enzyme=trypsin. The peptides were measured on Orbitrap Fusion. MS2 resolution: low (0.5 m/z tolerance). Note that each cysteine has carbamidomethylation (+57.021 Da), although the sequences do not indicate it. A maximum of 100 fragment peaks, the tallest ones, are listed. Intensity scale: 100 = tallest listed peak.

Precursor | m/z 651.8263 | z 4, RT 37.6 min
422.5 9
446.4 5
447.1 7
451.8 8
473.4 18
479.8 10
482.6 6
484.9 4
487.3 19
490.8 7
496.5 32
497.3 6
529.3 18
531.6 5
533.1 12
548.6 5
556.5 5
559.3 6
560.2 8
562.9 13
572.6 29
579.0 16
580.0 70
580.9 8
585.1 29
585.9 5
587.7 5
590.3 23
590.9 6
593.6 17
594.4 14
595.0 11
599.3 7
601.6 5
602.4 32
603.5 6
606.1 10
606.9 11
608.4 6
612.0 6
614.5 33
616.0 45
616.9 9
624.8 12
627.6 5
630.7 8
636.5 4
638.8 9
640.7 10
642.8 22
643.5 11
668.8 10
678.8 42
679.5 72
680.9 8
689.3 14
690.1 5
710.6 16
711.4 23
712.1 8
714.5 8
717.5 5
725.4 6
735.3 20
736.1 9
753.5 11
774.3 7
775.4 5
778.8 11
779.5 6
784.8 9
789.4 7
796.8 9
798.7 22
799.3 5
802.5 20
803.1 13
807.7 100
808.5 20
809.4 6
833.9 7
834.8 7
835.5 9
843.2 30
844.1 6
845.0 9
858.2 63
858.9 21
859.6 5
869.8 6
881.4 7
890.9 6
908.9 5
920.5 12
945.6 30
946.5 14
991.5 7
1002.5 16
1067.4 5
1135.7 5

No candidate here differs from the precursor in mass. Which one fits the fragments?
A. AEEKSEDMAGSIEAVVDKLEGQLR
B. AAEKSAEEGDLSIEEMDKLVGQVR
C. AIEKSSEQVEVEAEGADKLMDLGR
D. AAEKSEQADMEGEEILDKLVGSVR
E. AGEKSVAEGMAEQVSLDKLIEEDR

A; AEEKSEDMAGSIEAVVDKLEGQLR. b and y ions with a match: 30 for A, 9 for B, 7 for C, 12 for D and 12 for E.

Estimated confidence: 99%
Explained peaks:
- y4, 473.4
- y5, 602.4
- y7^2, 422.5
- y11^2, 614.5
- y12^2, 678.8
- y15^2, 807.7
- y16^2, 843.2
- b7, 789.4
- b8, 920.5
- b9, 991.5
- b9^2, 496.5
- b11, 1135.7
- b12^2, 624.8
- b13^2, 689.3
- b18^2, 945.6
- b12-18^2, 616.0
- y5 isotope, 603.5